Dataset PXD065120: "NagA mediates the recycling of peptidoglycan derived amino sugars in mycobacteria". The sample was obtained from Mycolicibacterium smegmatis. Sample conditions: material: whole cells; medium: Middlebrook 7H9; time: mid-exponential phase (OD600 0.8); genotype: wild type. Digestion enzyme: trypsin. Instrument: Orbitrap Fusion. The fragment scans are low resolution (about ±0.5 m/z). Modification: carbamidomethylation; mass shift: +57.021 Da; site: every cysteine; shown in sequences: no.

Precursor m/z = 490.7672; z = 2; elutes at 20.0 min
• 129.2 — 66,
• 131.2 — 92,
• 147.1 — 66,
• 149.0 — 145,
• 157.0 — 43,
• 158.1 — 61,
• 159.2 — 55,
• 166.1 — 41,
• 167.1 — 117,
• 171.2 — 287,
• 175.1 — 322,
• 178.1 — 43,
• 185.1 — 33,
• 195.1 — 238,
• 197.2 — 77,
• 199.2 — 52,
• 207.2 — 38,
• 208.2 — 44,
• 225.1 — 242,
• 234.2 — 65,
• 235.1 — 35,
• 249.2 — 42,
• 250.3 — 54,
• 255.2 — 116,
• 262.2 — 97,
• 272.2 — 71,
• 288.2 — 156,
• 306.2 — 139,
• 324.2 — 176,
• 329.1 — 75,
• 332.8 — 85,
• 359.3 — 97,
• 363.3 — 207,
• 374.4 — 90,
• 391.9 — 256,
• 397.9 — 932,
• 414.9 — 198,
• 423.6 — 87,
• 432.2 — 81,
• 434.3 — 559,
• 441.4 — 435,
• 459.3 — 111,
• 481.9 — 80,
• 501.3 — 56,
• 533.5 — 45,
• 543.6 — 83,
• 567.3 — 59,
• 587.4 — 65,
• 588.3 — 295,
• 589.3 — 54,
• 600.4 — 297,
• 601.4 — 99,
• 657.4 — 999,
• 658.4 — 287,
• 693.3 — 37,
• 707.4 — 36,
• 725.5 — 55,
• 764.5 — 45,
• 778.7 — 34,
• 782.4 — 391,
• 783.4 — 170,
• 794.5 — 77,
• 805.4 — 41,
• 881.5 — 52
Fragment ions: 158.1 is y1-NH3, 175.1 is y1, 255.2 is y2-NH3 or b6^2, 272.2 is y2, 306.2 is b3-H2O, 324.2 is b3, 359.3 is y3, 363.3 is b4-H2O, 397.9 is y8^2, 441.4 is y9^2, 481.9 is prec-H2O^2, 600.4 is y6, 601.4 is y6 13C, 657.4 is y7, 658.4 is y7 13C, 794.5 is y8, 881.5 is y9
Likeliest peptide: VSHGGALSPR - 0.99
Modifications: none
Formula: C41H69N15O13
Theoretical neutral mass: 979.5199 Da
Mass error: -0.1 ppm
Bonds covered: 7 of 9
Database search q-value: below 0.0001
Source protein: Glutamine-dependent NAD(+) synthetase (nadE, I7GDU2)
Stretches of unproven order: G5-L7